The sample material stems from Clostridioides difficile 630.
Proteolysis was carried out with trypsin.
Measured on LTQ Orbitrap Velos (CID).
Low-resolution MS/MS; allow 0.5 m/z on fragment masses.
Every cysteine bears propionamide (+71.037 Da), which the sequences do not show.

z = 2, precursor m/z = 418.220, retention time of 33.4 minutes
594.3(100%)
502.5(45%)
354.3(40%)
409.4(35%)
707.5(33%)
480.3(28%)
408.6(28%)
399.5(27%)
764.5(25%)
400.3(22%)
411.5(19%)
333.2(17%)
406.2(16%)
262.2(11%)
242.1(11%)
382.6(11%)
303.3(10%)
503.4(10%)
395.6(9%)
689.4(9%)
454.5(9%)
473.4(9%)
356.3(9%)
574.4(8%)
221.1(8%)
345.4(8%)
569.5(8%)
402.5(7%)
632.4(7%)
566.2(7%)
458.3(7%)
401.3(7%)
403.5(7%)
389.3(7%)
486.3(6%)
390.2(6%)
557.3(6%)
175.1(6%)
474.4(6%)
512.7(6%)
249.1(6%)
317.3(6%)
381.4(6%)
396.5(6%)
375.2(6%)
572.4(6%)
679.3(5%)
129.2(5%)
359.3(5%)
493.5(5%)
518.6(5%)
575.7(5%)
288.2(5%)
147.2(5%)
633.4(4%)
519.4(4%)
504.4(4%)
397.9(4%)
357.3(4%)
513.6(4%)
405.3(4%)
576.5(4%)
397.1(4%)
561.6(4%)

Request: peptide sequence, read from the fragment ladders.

Neutral mass 834.425 Da (precursor m/z 418.220, 2+).

In the y series, reading runs from the C-terminus and begins at water plus a proton (19.018):
y1 147.2: +128.2 = K/Q
y2 262.2: +115.0 = D
y3 333.2: +71.0 = A
y4 480.3: +147.1 = F
y5 594.3: +114.0 = N
y6 707.5: +113.2 = L/I
y7 764.5: +57.0 = G
From the final y ion to the whole peptide (MH+): 70.9 = A

b series, read from the N-terminus, beginning at a proton (1.007):
b 242.1: +241.1 = a gap, perhaps K/Q + L/I
b 356.3: +114.2 = N
b 574.4: +218.1 = a gap, perhaps A + F, or A + M(+15.99), or M + S
b 689.4: +115.0 = D
Between the last b ion and the whole peptide (MH+ - H2O): 128.0 = K/Q

It matches AGINFADK, which is 834.424 Da by calculation. Note that the steps do not separate L from I or K from Q.

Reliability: confident
Peak annotations:
- y1, 147.2
- y2, 262.2
- y3, 333.2
- y4, 480.3
- y5, 594.3
- y6, 707.5
- y6²⁺, 354.3
- y7, 764.5
- b3, 242.1
- b4, 356.3
- b6, 574.4
- b7, 689.4
- b5-NH3, 486.3
- b6-NH3, 557.3
- precursor-H2O²⁺, 409.4